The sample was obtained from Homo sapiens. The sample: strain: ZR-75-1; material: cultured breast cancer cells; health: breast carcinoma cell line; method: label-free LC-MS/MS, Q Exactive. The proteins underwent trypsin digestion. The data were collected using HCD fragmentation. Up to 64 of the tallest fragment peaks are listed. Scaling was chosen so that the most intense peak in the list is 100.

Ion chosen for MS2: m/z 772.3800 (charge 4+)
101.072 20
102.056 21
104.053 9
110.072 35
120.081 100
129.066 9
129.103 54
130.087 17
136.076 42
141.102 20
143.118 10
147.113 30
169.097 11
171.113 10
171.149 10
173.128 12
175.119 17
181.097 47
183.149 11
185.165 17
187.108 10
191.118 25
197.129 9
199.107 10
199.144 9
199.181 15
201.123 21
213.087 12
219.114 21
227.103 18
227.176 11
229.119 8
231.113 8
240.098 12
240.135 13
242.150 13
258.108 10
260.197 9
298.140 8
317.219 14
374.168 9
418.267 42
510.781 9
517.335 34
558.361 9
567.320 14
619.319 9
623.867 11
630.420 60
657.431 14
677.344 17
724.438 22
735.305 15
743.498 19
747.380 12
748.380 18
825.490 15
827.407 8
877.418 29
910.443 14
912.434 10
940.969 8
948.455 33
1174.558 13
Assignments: y1 +K (147.113), y2 +I (260.197), y3 +G (317.219), y4 +T (418.267), y5 +V (517.335), y6 +L (630.420), y7 +I (743.498), y1-18 (129.103), y1-17 (130.087), y4-17(2+) (201.123), int EAP (298.140), int PIHAEA (619.319), imm. Q (101.072), imm. E (102.056), imm. M (104.053), imm. H (110.072), imm. F (120.081)
Possible identities: {"[+42.0106]-QFAPIHAEAPEFMEMSVEQEILVTGIK": "90%"}
Chemical formula: C139H216N32O43S2; Matched intensity: 42%; Protein match: ATP synthase F(1) complex subunit beta, mitochondrial (ATP5F1B, P06576); Position in protein: 162-188; Measured neutral mass: 3085.491 Da